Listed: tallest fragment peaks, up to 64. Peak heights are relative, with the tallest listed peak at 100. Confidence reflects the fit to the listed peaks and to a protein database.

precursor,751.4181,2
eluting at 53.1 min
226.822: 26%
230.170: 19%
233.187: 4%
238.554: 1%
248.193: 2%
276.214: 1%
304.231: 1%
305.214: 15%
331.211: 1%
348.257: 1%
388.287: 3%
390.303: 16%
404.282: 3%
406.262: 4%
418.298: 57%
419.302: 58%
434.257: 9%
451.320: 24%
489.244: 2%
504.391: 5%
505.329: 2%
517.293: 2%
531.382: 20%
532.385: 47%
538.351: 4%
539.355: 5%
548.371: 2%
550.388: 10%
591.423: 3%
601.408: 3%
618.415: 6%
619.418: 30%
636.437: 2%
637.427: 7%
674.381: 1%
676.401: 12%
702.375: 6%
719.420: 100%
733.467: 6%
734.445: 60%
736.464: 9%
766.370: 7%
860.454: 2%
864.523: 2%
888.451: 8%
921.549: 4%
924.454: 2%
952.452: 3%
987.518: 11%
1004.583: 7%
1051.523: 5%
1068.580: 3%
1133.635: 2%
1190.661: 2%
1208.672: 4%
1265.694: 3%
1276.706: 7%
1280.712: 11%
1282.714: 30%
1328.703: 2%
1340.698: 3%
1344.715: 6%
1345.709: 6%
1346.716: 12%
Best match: (+304.21)-EM(+15.99)GQWVK(+304.21) (90%)
Chemical formula: C55[13C]14H110N12[15N]4O18S
Monoisotopic mass: 1500.8256 Da
Share of listed intensity explained: 31%
Precursor neutral mass: 1500.822 Da
Stretches of unproven order: none
Fragment annotation: [(305.214, "tag ion"), (406.262, "a1"), (434.257, "b1"), (451.320, "y1"), (517.293, "b2-CH4SO"), (550.388, "y2"), (702.375, "b4-CH4SO"), (719.420, "precursor-CH4SO²⁺"), (736.464, "y3"), (766.370, "b4"), (864.523, "y4"), (888.451, "b5-CH4SO"), (921.549, "y5"), (924.454, "a5"), (952.452, "b5"), (987.518, "b6-CH4SO"), (1004.583, "y6-CH4SO"), (1051.523, "b6"), (1068.580, "y6")]

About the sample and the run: The enzyme used for digestion was trypsin. Which instrument? Orbitrap Fusion Lumos.